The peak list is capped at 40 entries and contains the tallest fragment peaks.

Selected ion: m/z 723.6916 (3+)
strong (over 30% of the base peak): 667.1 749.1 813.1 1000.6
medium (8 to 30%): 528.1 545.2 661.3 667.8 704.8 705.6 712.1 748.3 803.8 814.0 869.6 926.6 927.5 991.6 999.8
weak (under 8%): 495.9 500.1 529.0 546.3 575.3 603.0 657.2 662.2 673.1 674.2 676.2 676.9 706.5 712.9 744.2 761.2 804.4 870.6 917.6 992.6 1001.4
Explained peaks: 575.3 [y6], 495.9 [y10^2+], 603.0 [y12^2+ +TI], 748.3 [y15^2+ +SGF], 813.1 [y16^2+ +E], 869.6 [y17^2+ +L], 926.6 [y18^2+ +N], 999.8 [y19^2+ +F], 667.1 [y19^3+], 545.2 [b5], 704.8 [y14^2+ or y20^3+], 546.3 [b5 iso1]
Candidates, best first: {"GIFNLESGFTIDDGKSAQGGR": "confident"}
Modified residues: none; Calculated mass: 2168.0498 Da; Error: +1.5 ppm; Backbone bonds with an ion: 8 of 20; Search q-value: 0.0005; Residues the ladder does not order: G1-I2, S7-F9, T10-I11, D12-K15, S16-R21

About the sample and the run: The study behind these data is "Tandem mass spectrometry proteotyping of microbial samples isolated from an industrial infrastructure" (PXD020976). Cell pellets lysed in LDS buffer with bead-beating, short SDS-PAGE migration, in-gel trypsin digestion, nanoLC C18 gradient, LTQ-Orbitrap XL MS/MS. Digestion of the proteins employed trypsin. Expect fragment mass errors of up to 0.5 m/z.